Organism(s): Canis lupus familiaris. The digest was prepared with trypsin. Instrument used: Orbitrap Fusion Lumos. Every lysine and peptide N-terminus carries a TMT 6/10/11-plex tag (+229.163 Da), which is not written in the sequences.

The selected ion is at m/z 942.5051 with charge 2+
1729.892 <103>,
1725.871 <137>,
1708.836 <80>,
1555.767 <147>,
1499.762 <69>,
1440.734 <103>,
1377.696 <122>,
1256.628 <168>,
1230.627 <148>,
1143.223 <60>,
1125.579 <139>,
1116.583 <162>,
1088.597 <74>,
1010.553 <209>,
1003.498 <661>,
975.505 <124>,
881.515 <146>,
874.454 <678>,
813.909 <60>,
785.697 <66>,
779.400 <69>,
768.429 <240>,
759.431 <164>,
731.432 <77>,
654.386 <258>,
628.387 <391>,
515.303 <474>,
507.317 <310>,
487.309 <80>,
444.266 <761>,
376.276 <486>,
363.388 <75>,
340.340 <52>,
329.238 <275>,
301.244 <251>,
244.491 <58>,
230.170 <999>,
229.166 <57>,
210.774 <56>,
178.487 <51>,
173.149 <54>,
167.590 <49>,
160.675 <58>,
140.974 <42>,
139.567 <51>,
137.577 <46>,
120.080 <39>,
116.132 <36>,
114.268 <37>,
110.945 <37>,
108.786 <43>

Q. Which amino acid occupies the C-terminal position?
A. Lysine, written K.

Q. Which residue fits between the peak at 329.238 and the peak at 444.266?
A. gap=115.028; residue=aspartate (D); residue mass=115.027

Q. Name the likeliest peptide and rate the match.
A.
#1 VDALMDEINFMK [secure]

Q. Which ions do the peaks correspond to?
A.
- intact tag, 230.170
- b2, 444.266
- b6, 874.454
- b7, 1003.498
- y1, 376.276
- b3, 515.303
- b4, 628.387
- y2, 507.317
- b1, 329.238
- y3, 654.386
- a1, 301.244
- y4, 768.429
- y6, 1010.553
- y8, 1256.628
- b5, 759.431
- b8, 1116.583
- b9, 1230.627
- y11, 1555.767
- y5, 881.515
- y7, 1125.579
- a7, 975.505
- b10, 1377.696
- y10, 1440.734
- a3, 487.309
- a5, 731.432
- F immonium, 120.080

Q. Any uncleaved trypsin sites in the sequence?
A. It has none.

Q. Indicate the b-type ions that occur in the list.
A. b1, b2, b3, b4, b5, b6, b7, b8, b9 and b10.

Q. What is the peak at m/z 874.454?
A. The identity of the m/z 874.454 peak is b6: the first 6 residues (VDALMD), charge 1+.

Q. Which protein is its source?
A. Keratin, type II cytoskeletal 5 (KRT5, P13647, Homo sapiens), residues 293 to 304 (not unique: other genes encoding it, 1).